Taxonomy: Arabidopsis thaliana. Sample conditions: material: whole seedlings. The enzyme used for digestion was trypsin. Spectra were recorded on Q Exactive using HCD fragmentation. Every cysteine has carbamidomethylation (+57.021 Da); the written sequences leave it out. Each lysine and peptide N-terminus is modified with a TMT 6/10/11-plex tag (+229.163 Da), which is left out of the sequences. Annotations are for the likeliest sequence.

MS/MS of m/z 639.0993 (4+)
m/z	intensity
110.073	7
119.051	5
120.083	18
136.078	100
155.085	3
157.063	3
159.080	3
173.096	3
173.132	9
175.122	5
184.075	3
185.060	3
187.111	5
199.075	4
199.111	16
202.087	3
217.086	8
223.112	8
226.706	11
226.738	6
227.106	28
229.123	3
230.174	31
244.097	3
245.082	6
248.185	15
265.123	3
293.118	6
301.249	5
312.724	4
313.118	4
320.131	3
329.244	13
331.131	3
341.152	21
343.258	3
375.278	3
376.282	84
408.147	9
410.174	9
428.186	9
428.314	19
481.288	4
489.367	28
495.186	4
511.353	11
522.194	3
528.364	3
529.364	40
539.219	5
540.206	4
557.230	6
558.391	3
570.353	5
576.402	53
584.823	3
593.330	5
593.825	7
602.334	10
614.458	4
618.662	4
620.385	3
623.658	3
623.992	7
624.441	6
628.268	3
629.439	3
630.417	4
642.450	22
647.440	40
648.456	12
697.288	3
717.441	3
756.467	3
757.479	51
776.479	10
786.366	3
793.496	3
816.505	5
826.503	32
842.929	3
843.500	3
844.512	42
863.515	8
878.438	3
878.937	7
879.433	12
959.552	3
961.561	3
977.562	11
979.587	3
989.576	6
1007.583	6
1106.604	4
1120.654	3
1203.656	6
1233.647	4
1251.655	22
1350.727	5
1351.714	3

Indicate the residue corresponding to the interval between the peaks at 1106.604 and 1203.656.
The residue mass of proline (P) is 97.053, which matches the gap of 97.052.

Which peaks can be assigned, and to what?
376.282 [y1 +K], 489.367 [y2 +L], 576.402 [y3 +S], 647.440 [y4 +A], 776.479 [y5 +E], 863.515 [y6 +S], 977.562 [y7 +N], 1106.604 [y8 +E], 1203.656 [y9 +P], 602.334 [y9 2+], 329.244 [b1 +V], 428.314 [b2 +V], 529.364 [b3 +T], 642.450 [b4 +I], 757.479 [b5 +D], 844.512 [b6 +S], 1007.583 [b7 +Y], 1251.655 [b9 +ED], 1350.727 [b10 +V], 558.391 [y3-H2O], 630.417 [y4-NH3], 959.552 [y7-H2O], 593.330 [y9-H2O 2+], 593.825 [y9-NH3 2+], 511.353 [b3-H2O], 624.441 [b4-H2O], 826.503 [b6-H2O], 989.576 [b7-H2O], 1233.647 [b9-H2O], 301.249 [a1], 614.458 [a4], 816.505 [a6], 979.587 [a7], 159.080 [int. AS], 184.075 [int. NS-H2O], 199.075 [int. SE-H2O], 199.111 [int. PE-CO], 202.087 [int. NS], 217.086 [int. SE], 227.106 [int. PE], 229.123 [int. ID], 244.097 [int. EN], 245.082 [int. ED], 265.123 [int. YE-CO], 293.118 [int. YE], 313.118 [int. ENS-H2O], 331.131 [int. ENS], 341.152 [int. PEN], 408.147 [int. YED], 428.186 [int. PENS], 495.186 [int. DSYE], 557.230 [int. PENSE], 628.268 [int. PENSEA], 136.078 [imm(Y)], 230.174 [intact tag], 1351.714 [b10 isotope]

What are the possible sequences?
VVTIDSYEDVPENSEASLK (99%)

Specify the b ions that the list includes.
b1, b2, b3, b4, b5, b6, b7, b9 and b10.

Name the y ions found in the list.
y1, y2, y3, y4, y5, y6, y7, y8 and y9.